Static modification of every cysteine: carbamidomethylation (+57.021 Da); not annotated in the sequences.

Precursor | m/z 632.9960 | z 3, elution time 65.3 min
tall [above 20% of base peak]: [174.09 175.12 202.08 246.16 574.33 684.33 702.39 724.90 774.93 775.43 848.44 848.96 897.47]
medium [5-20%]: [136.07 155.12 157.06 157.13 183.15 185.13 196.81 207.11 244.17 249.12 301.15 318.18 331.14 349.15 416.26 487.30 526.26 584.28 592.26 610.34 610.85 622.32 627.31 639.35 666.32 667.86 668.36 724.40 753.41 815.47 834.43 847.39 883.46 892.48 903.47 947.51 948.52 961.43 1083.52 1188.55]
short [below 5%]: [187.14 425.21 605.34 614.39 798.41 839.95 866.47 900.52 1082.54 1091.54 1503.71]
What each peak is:
y1+	175.12
y3+	425.21
y4+	526.26
y5+	627.31
y6+	684.33
y7+	847.39
y8+	961.43
y11+	1188.55
b2+	185.13
y6-H2O+	666.32
a2+	157.13
Sequence: AIPLSNLGGINYGTTYSR, 0.90
Modified residues: none
Cleavages seen: 9 of 17
Taxon: Sordaria macrospora

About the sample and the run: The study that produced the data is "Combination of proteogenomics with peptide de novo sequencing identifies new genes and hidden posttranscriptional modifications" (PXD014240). The material is from Sordaria macrospora. The proteins had been digested by trypsin.